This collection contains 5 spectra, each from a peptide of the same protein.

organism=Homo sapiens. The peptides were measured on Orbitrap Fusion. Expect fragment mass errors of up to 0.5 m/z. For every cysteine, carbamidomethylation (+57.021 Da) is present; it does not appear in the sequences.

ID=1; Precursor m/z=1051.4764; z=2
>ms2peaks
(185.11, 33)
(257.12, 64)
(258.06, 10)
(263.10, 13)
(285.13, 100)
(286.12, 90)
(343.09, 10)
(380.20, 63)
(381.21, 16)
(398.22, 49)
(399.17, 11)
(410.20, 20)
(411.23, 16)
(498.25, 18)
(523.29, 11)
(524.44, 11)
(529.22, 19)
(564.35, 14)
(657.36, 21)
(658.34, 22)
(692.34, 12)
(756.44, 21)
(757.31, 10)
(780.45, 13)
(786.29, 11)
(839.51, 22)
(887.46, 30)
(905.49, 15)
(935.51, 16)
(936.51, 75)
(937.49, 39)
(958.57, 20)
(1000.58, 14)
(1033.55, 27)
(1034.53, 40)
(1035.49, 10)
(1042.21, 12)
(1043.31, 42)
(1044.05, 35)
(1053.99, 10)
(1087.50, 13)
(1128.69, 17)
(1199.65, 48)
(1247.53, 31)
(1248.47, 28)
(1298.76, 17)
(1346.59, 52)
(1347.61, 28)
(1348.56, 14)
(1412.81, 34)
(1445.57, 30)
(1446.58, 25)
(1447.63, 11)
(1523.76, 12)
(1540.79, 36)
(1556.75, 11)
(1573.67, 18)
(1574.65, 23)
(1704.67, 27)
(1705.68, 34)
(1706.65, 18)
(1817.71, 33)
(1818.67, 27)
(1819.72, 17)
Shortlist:
1. HFIMQVVCEATQCPDTR(+10): 99%
Peak labels:
y1: 185.11
a2: 257.12
b2: 285.13
b3-H2O: 380.20
b3-H2O isotope: 381.21
b3: 398.22
b3 isotope: 399.17
y4: 498.25
b4: 529.22
b5: 657.36
y5: 658.34
b6: 756.44
b6 isotope: 757.31
y6: 786.29
y7: 887.46
y8: 958.57
precursor-NH3++: 1043.31
y9: 1087.50
y10: 1247.53
y10 isotope: 1248.47
y11: 1346.59
y11 isotope: 1347.61
y12: 1445.57
y12 isotope: 1446.58
y13-NH3: 1556.75
y13: 1573.67
y14: 1704.67
y14 isotope: 1705.68
y15: 1817.71
y15 isotope: 1818.67

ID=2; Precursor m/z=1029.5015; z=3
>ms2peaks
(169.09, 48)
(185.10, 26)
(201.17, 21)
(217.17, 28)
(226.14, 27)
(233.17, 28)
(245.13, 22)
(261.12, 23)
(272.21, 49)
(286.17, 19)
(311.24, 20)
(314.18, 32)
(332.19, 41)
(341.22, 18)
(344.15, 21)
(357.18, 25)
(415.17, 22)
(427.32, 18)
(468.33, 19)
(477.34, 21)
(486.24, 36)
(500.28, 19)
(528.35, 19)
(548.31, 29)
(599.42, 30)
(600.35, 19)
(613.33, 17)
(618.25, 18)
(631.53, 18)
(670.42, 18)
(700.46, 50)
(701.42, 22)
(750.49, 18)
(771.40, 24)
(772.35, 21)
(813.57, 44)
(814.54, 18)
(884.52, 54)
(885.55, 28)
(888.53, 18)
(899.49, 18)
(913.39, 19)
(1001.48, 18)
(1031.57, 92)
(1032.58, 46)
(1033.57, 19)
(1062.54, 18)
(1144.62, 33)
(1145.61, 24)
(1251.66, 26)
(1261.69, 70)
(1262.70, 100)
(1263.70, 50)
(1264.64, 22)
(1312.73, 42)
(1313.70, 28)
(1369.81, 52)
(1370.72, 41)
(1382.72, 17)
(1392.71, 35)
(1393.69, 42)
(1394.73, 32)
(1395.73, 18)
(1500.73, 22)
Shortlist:
1. IMSLYYQYMETYMGPALFAITIEAMK(+8): 99%
Peak labels:
a2: 217.17
b2: 245.13
y2: 286.17
b3-H2O: 314.18
b3: 332.19
y3: 357.18
b4-H2O: 427.32
y4-H2O: 468.33
y4: 486.24
y5: 599.42
y6: 700.46
y6 isotope: 701.42
b6: 771.40
y7: 813.57
y7 isotope: 814.54
y8: 884.52
y8 isotope: 885.55
b7: 899.49
y9: 1031.57
y9 isotope: 1032.58
b8: 1062.54
y10: 1144.62
y10 isotope: 1145.61
y12: 1312.73
y12 isotope: 1313.70
y13: 1369.81
y13 isotope: 1370.72
y14: 1500.73

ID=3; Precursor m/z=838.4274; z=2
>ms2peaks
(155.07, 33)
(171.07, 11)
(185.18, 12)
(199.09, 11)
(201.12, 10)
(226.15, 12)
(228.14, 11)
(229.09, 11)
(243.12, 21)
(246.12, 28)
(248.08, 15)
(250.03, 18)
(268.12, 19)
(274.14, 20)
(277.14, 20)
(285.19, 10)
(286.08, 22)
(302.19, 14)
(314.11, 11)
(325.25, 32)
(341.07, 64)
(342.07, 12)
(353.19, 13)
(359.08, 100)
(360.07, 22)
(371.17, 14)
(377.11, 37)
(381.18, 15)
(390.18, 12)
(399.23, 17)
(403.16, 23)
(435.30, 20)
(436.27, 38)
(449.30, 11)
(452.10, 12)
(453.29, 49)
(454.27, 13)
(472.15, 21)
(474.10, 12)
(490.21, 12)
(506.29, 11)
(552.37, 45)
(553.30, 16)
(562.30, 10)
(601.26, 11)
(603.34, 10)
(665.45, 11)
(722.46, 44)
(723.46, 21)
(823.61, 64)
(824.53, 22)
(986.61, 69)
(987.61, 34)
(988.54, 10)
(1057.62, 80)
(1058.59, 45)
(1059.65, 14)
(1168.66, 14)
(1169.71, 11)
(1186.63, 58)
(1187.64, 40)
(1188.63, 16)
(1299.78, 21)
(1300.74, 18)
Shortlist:
1. ESCLEAYTGIVQGLK(+8): 99%
Peak labels:
y1: 155.07
b2-H2O: 199.09
y2: 268.12
y3: 325.25
b3-H2O: 359.08
b3-H2O isotope: 360.07
b3: 377.11
y4-H2O: 435.30
y4-NH3: 436.27
y4: 453.29
y4 isotope: 454.27
b4-H2O: 472.15
b4: 490.21
y5: 552.37
y5 isotope: 553.30
b5-H2O: 601.26
y6: 665.45
y7: 722.46
y7 isotope: 723.46
y8: 823.61
y8 isotope: 824.53
y9: 986.61
y9 isotope: 987.61
y10: 1057.62
y10 isotope: 1058.59
y11-H2O: 1168.66
y11-H2O isotope: 1169.71
y11: 1186.63
y11 isotope: 1187.64
y12: 1299.78
y12 isotope: 1300.74

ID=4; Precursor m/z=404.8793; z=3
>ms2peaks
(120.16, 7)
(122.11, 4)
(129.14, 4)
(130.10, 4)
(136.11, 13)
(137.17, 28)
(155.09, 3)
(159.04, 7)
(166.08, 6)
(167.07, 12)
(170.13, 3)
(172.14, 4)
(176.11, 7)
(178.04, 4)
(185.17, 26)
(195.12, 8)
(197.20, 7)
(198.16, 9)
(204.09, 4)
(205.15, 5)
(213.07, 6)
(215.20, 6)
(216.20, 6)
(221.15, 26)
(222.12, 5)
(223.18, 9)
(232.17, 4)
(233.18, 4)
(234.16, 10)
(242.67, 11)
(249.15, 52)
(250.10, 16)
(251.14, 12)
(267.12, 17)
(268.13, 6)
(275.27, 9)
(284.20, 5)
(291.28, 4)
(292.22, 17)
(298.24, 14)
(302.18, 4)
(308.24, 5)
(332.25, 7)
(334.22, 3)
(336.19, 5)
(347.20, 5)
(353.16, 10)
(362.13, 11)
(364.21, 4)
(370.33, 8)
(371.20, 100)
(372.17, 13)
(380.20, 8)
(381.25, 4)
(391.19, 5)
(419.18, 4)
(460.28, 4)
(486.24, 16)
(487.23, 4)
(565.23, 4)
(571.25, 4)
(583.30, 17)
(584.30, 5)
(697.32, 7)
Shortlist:
1. EHIK(+8)NPDWR(+10): 99%
Peak labels:
imm(W): 159.04
y1-H2O: 167.07
y1: 185.17
b2-H2O: 249.15
b2: 267.12
y4++: 292.22
y2-H2O: 353.16
y8+++ or b3-H2O: 362.13
b6++: 364.21
y2: 371.20
y2 isotope: 372.17
b3: 380.20
y3: 486.24
y3 isotope: 487.23
y4: 583.30
y4 isotope: 584.30
y5: 697.32

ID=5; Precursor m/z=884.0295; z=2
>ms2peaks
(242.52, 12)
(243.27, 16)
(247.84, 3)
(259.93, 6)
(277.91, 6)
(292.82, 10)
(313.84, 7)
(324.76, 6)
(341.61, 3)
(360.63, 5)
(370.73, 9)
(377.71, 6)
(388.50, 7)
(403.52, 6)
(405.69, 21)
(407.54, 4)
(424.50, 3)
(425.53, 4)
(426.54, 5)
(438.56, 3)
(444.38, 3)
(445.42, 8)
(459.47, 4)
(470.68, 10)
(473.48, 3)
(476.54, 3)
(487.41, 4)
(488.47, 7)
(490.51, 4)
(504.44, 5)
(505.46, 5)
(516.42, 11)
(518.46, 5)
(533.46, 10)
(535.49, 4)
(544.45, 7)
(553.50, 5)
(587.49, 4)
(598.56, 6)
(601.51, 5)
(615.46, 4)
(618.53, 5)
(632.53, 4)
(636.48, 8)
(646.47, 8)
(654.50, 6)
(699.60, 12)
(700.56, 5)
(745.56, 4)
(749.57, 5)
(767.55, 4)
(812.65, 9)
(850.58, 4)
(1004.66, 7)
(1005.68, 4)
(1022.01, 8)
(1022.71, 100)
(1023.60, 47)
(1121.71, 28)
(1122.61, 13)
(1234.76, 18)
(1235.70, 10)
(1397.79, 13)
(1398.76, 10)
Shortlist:
1. GALQYLVPILTQTLTK(+8): 99%
Peak labels:
b3: 242.52
y4: 470.68
b5-NH3: 516.42
b5: 533.46
y5: 598.56
a6: 618.53
b6: 646.47
y6: 699.60
y6 isotope: 700.56
b7: 745.56
y7: 812.65
y9-H2O: 1004.66
y9: 1022.71
y9 isotope: 1023.60
y10: 1121.71
y10 isotope: 1122.61
y11: 1234.76
y11 isotope: 1235.70
y12: 1397.79

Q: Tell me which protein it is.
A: Importin subunit beta-1 (KPNB1, Q14974).

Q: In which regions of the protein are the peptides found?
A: HFIMQVVCEATQCPDTR (216-232), IMSLYYQYMETYMGPALFAITIEAMK (244-269), GALQYLVPILTQTLTK (317-332), EHIKNPDWR (373-381), ESCLEAYTGIVQGLK (763-777).

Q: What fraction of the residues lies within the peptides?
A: 83 of 876 residues, which is 9%.